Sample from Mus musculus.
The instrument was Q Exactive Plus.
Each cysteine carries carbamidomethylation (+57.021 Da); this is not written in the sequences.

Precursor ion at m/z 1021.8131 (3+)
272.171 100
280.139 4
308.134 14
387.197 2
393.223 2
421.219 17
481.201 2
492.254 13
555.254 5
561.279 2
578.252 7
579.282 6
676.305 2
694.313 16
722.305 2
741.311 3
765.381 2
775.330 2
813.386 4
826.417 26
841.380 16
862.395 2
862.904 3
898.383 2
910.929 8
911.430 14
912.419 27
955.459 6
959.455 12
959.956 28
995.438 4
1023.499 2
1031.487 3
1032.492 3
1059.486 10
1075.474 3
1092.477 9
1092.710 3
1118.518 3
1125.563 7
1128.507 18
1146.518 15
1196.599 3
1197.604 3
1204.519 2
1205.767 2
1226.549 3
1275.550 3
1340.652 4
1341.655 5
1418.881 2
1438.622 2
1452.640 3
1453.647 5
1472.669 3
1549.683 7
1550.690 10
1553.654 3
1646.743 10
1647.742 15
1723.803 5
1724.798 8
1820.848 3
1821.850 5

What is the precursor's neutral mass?
3062.417 Da, which is the difference m/z − 1.00728 multiplied by 3.

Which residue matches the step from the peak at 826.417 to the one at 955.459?
Between the peaks lies a gap of 129.042, matching glutamate (E), for which the residue mass is 129.043.

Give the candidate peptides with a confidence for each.
(ac)-AGHLASDFAFSPPPGGGDGSAGLEPGWVDPR
Certainty: 99%

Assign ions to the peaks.
272.171	y2
280.139	a3
308.134	b3
387.197	y3
393.223	a4
421.219	b4
481.201	internal-DFAF
492.254	b5
555.254	internal-PGWVD
561.279	b6-H2O
579.282	b6
676.305	b7-H2O
694.313	b7
813.386	a8
826.417	y7
841.380	b8
910.929	y19++
911.430	y19++ isotope
912.419	b9
955.459	y8
959.455	y20++
959.956	y20++ isotope
1031.487	a10
1032.492	a10 isotope
1059.486	b10
1118.518	a11
1125.563	y10
1128.507	b11-H2O
1146.518	b11
1196.599	y11
1197.604	y11 isotope
1820.848	y19
1821.850	y19 isotope

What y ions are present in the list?
y2, y3, y7, y8, y10, y11, y19 and y20.